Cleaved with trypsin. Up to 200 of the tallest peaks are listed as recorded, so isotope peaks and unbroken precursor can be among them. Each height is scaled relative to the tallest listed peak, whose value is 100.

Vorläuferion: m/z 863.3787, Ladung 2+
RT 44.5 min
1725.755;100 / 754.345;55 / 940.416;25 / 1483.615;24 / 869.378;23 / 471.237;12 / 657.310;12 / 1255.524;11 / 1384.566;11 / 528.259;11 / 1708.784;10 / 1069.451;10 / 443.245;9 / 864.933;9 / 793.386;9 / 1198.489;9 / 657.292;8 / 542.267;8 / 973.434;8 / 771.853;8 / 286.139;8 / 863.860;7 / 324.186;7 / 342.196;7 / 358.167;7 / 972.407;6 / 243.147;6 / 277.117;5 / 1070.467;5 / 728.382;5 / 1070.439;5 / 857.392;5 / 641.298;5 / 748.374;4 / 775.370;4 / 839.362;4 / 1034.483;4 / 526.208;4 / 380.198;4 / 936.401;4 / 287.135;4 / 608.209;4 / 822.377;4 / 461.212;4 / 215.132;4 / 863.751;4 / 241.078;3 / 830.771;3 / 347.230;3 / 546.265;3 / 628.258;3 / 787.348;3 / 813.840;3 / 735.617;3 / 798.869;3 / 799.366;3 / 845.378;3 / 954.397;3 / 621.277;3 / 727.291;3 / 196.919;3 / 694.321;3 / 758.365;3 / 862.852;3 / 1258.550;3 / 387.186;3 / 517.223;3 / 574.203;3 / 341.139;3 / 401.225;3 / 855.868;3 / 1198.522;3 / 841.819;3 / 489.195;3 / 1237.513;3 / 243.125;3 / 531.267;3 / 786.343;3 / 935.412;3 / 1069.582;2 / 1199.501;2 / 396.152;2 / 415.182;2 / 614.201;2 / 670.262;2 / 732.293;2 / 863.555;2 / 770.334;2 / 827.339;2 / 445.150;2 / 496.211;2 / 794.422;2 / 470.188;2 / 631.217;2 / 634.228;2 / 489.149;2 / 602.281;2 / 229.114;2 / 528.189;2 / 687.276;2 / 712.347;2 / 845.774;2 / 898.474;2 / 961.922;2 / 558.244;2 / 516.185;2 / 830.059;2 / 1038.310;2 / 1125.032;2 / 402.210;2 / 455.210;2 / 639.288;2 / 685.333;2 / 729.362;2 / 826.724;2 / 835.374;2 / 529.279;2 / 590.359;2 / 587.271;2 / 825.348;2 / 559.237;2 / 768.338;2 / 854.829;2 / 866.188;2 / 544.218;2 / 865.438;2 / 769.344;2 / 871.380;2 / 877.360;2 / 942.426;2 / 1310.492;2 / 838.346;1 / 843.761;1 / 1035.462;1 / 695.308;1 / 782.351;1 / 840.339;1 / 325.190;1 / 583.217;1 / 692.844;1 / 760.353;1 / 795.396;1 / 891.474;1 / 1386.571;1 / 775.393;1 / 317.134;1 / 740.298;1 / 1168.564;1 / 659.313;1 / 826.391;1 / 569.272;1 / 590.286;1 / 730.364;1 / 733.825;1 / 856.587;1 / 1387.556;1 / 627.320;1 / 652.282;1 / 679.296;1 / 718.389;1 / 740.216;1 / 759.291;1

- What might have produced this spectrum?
  ELVEGEEADPDYFGR (prob. 99%)

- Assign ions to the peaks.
  229.114 (int(VE)), 286.139 (int(VEG)), 324.186 (b(3)-H2O), 325.190 (b(3)-H2O iso1), 342.196 (b(3)), 415.182 (int(VEGE)), 443.245 (a(4)), 445.150 (int(EGEE)), 471.237 (b(4)), 528.259 (b(5)), 542.267 (y(4)), 628.258 (y(11)++), 639.288 (b(6)-H2O), 657.292 (y(5)), 657.310 (b(6)), 754.345 (y(6)), 768.338 (b(7)-H2O), 769.344 (b(7)-H2O iso1), 786.343 (b(7)), 798.869 (y(14)++), 799.366 (y(14)++ iso1), 839.362 (b(8)-H2O), 857.392 (b(8)), 869.378 (y(7)), 940.416 (y(8)), 954.397 (b(9)-H2O), 972.407 (b(9)), 1069.451 (b(10)), 1198.489 (y(10)), 1199.501 (y(10) iso1), 1237.513 (y(11)-H2O), 1255.524 (y(11)), 1384.566 (y(12)), 1483.615 (y(13))

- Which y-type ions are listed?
  y4, y5, y6, y7, y8, y10, y11, y12, y13 and y14.